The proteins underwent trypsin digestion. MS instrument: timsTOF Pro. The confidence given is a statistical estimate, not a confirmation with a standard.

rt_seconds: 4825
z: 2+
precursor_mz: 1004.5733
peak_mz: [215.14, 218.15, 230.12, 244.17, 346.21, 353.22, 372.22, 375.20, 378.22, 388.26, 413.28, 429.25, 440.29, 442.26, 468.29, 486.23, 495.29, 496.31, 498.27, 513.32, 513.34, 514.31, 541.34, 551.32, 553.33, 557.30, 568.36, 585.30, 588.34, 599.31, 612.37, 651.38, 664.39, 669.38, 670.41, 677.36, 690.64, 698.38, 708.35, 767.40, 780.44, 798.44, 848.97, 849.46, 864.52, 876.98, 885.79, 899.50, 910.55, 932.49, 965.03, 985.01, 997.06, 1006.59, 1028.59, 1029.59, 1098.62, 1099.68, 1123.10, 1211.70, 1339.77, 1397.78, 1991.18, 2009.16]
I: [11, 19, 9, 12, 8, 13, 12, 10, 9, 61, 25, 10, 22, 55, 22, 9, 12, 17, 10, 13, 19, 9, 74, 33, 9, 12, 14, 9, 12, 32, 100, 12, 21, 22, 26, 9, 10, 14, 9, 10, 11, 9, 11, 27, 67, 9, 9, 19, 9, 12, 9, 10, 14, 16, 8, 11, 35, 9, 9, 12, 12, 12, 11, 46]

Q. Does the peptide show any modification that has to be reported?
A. Negative.

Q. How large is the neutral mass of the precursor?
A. 2007.132 Da, where the mass equals 2 times (m/z − 1.00728).

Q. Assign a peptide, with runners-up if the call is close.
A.
  VLVTGAAGQIAYSLLYGIAK, probability 0.99

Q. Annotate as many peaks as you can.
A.
b7	612.37
b6	541.34
y8	864.52
y4	388.26
y10	1098.62
y5	551.32
b4	413.28
b8	669.38
y6	664.39
y2	218.15
y11	1211.70
y12	1339.77
b8-H2O	651.38
b9-NH3	780.44
y17²⁺	848.97
y16²⁺	798.44
b10	910.55

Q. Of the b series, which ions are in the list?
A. b4, b6, b7, b8 and b10.

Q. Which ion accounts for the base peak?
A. The signal at m/z 612.37 corresponds to b7, namely the first 7 residues (VLVTGAA), charge 1+.

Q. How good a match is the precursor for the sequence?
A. With a calculated m/z of 1004.5775, the error comes to -4.2 ppm.

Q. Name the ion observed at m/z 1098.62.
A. Peak m/z 1098.62 -> y10: the last 10 residues (AYSLLYGIAK), charge 1+.